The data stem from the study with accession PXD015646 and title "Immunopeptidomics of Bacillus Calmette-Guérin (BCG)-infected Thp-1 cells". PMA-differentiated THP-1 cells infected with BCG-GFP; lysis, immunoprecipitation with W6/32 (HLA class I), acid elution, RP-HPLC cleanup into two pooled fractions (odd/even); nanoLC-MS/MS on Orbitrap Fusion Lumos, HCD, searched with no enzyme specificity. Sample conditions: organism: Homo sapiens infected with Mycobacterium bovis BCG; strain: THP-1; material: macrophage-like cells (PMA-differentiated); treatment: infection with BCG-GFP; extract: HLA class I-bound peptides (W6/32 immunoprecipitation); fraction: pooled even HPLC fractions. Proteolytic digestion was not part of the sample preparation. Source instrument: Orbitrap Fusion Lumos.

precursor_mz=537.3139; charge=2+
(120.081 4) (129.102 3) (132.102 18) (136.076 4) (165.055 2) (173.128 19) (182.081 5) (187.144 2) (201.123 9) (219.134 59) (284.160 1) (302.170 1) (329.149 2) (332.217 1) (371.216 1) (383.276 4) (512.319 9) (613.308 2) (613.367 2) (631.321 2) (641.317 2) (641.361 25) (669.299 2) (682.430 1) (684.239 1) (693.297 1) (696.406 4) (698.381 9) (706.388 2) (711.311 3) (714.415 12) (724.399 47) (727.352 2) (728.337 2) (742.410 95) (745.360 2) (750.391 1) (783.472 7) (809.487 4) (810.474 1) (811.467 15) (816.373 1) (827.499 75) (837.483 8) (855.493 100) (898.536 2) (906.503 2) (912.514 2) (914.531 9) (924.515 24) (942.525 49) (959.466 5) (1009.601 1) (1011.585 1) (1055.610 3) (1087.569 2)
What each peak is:
132.102 → y1
219.134 → y2
332.217 → y3
383.276 → b3
512.319 → b4
641.361 → b5
742.410 → b6
855.493 → b7
942.525 → b8
201.123 → y2-H2O
724.399 → b6-H2O
837.483 → b7-H2O
924.515 → b8-H2O
613.367 → a5
714.415 → a6
827.499 → a7
914.531 → a8
284.160 → TIS-H2O internal
302.170 → TIS internal
Possible peptides:
1. RLIEETISI (99%)
Molecular formula: C47H84N12O16 | Precursor error: +0.4 ppm | Matched intensity: 82% | Bond coverage: 6 of 8 | Protein: Golgi SNAP receptor complex member 1 (GOSR1, O95249) | Observed mass: 1072.613 Da